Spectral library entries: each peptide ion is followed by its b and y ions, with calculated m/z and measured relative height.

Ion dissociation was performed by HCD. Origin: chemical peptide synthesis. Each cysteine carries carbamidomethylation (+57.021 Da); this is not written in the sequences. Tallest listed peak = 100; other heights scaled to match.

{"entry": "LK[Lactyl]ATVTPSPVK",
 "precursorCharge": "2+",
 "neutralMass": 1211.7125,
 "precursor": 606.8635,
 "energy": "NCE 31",
 "productMz": [899.5197, 314.2074, 828.4825, 527.3188, 343.2340, 628.3665, 385.2445, 727.4349, 147.1128, 550.3215, 1099.6357, 486.2922, 430.2660, 686.4083, 585.3607, 246.1812, 484.2766, 392.2342, 343.7078, 435.7502, 870.4931],
 "i": [100, 49, 33, 30, 18, 17, 16, 10, 9, 8, 5, 3, 2, 2, 2, 2, 1, 1, 1, 1, 1],
 "label": ["y9", "b2", "y8", "y5", "y3", "y6", "b3", "y7", "y1", "y10²⁺", "y10", "b4", "y4", "b6", "b5", "y2", "b9²⁺", "b7²⁺", "b6²⁺", "b8²⁺", "b8"]}

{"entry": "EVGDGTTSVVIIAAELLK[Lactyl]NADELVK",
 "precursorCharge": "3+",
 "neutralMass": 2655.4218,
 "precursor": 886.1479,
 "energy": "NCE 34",
 "productMz": [788.4149, 988.5309, 147.1128, 1101.6150, 945.4524, 1058.5364, 246.1812, 488.3079, 674.3719, 1214.6991, 603.3348, 359.2653, 1414.7788, 846.3840, 1343.7417, 1485.8159, 229.1183, 1171.6205, 1598.9000, 1442.7373, 1242.6576, 494.7691, 747.3156, 559.2358, 1313.6947, 660.2835, 401.1667, 1711.9840, 286.1397, 458.1881],
 "i": [100, 95, 68, 63, 51, 48, 33, 32, 30, 28, 28, 26, 24, 23, 21, 21, 20, 11, 8, 6, 6, 5, 5, 4, 4, 4, 4, 3, 3, 3],
 "label": ["y7", "y8", "y1", "y9", "b10", "b11", "y2", "y4", "y6", "y10", "y5", "y3", "y12", "b9", "y11", "y13", "b2", "b12", "y14", "b15", "b13", "y8²⁺", "b8", "b6", "b14", "b7", "b4", "y15", "b3", "b5"]}

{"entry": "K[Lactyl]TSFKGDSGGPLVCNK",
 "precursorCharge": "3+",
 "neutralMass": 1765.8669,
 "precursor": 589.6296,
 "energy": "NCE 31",
 "productMz": [147.1128, 261.1557, 394.2102, 567.7749, 302.1711, 787.4131, 624.3170, 836.4149, 721.3879, 418.7111, 931.4666, 1346.6951],
 "i": [100, 37, 34, 17, 12, 11, 4, 4, 3, 2, 2, 1],
 "label": ["y1", "y2", "y7²⁺", "b11²⁺", "b2", "y7", "b12²⁺", "b7", "b6", "b7²⁺", "y9", "b13"]}

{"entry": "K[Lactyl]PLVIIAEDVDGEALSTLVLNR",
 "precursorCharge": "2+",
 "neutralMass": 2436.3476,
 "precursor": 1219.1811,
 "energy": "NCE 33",
 "productMz": [411.2602, 510.3286, 1172.6633, 1701.8654, 1814.9495, 623.4127, 1928.0334, 298.1761, 1630.8282, 1386.7587, 1287.6903, 1501.7856, 986.5993, 402.2459, 802.4781, 736.4968, 501.3144, 175.1190, 915.5622, 715.4461, 289.1619, 807.5339, 1051.6034, 614.3984, 1115.6418, 1150.6718, 936.5764],
 "i": [100, 62, 54, 52, 36, 32, 26, 26, 25, 24, 24, 24, 18, 13, 13, 10, 9, 9, 9, 6, 5, 5, 5, 4, 4, 2, 1],
 "label": ["b3", "b4", "y11", "y16", "y17", "b5", "y18", "b2", "y15", "y13", "y12", "y14", "y9", "y3", "y7", "b6", "y4", "y1", "y8", "y6", "y2", "b7", "b9", "y5", "y10", "b10", "b8"]}

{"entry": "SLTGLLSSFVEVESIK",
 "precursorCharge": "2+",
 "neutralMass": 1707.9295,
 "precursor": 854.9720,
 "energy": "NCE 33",
 "productMz": [1124.5834, 1237.6675, 201.1234, 1037.5514, 347.2289, 359.1925, 476.2715, 575.3399, 704.3825, 704.3901, 472.2766, 803.4509, 950.5193, 1407.7729, 147.1128, 302.1711, 1508.8207, 1350.7515, 260.1969, 585.3607, 672.3926],
 "i": [100, 66, 53, 38, 32, 28, 28, 25, 24, 24, 24, 24, 23, 17, 17, 13, 10, 8, 6, 3, 2],
 "label": ["y10", "y11", "b2", "y9", "y3", "b4", "y4", "y5", "y6", "y13²⁺", "b5", "y7", "y8", "y13", "y1", "b3", "y14", "y12", "y2", "b6", "b7"]}

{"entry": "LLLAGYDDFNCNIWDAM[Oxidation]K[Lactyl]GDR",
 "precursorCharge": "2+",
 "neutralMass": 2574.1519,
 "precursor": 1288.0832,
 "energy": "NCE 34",
 "productMz": [227.1754, 175.1190, 1066.4623, 765.3560, 880.3829, 347.1674, 340.2595, 547.2834, 694.3188, 1293.5892, 1179.5463],
 "i": [100, 69, 57, 38, 36, 31, 26, 21, 19, 16, 13],
 "label": ["b2", "y1", "y8", "y6", "y7", "y3", "b3", "y4", "y5", "y10", "y9"]}

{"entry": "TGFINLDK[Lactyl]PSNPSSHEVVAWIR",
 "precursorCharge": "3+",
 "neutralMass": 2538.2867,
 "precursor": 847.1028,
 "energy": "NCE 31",
 "productMz": [789.9048, 306.1448, 1280.6746, 644.3879, 175.1190, 889.9628, 947.4763, 640.8409, 1061.0398, 545.3195, 1578.8024, 159.0764, 743.4563, 1009.5578, 1004.0184, 646.3559, 872.4988, 533.2719, 474.2823, 1096.5898, 741.3784, 419.2289, 1117.5818, 288.2030, 697.8624, 505.2825, 961.4989, 273.1634, 761.3828, 592.3146, 481.2531, 1394.7175, 1481.7495, 372.2318, 1033.5131, 1183.6218, 1145.5837, 548.7985, 573.2955, 1126.5527, 1778.9185, 1259.6266, 1191.1161, 1219.6268],
 "i": [100, 92, 41, 41, 37, 31, 27, 26, 22, 20, 17, 17, 13, 13, 13, 12, 12, 10, 10, 9, 9, 9, 9, 8, 7, 6, 5, 5, 5, 4, 3, 3, 3, 2, 2, 2, 2, 1, 1, 1, 1, 1, 1, 1],
 "label": ["y14²⁺", "b3", "y11", "y5", "y1", "y15²⁺", "y16²⁺", "y11²⁺", "y18²⁺", "y4", "y14", "b2", "y6", "y8", "y17²⁺", "b6", "y7", "b5", "y3", "y9", "y13²⁺", "b4", "y19²⁺", "y2", "y12²⁺", "y8²⁺", "b8", "y4²⁺", "b7", "y10²⁺", "b8²⁺", "y12", "y13", "y6²⁺", "b19²⁺", "y10", "b10", "y9²⁺", "b10²⁺", "b20²⁺", "y15", "b11", "y20²⁺", "y21²⁺"]}